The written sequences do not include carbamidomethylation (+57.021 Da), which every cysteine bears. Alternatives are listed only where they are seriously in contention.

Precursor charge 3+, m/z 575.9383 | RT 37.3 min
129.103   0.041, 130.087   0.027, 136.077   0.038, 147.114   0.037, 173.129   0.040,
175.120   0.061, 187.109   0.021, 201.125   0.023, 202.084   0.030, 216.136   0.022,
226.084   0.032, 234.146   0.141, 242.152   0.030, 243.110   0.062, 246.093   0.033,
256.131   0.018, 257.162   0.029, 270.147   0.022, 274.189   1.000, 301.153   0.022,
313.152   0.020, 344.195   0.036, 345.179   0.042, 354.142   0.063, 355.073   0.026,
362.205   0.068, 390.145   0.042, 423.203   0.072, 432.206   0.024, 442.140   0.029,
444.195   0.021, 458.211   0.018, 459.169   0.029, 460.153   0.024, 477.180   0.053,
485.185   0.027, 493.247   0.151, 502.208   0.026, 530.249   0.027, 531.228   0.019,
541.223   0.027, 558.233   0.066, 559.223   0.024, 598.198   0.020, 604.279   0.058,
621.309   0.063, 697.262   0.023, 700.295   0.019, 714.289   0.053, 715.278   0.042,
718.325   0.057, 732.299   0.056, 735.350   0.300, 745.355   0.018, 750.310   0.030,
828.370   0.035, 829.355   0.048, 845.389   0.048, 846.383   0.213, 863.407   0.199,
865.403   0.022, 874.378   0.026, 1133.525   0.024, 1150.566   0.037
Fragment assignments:
- 147.11: y1 +K
- 234.15: y2 +S
- 362.21: y3 +Q
- 493.25: y4 +M
- 621.31: y5 +Q
- 735.35: y6 +N
- 432.21: y7++ +Q
- 1150.57: y10 +SSI
- 390.15: b4
- 477.18: b5 +S
- 750.31: b8 +VSS
- 863.41: b9 +I
- 129.10: y1-H2O
- 130.09: y1-NH3
- 216.14: y2-H2O
- 344.20: y3-H2O
- 345.18: y3-NH3
- 604.28: y5-NH3
- 718.33: y6-NH3
- 423.20: y7-H2O++
- 1133.53: y10-NH3
- 459.17: b5-H2O
- 460.15: b5-NH3
- 558.23: b6-H2O
- 559.22: b6-NH3
- 732.30: b8-H2O
- 845.39: b9-H2O
- 846.38: b9-NH3
- 173.13: int SI-CO
- 187.11: int SV
- 201.13: int SI
- 202.08: int NS
- 242.15: int IQ
- 243.11: int QN
- 246.09: int MN
- 301.15: int NSV
- 502.21: int QNQM
Call: SGMNSVSSIQNQMQSK, secure, 99%
Mods: none; Formula: C67H116N22O27S2; Precursor mass error: +6.3 ppm; Organism: Homo sapiens; Stretches of unproven order: S1-N4

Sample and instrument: Sampled organism(s): Homo sapiens. Tandem mass spectra were obtained by HCD.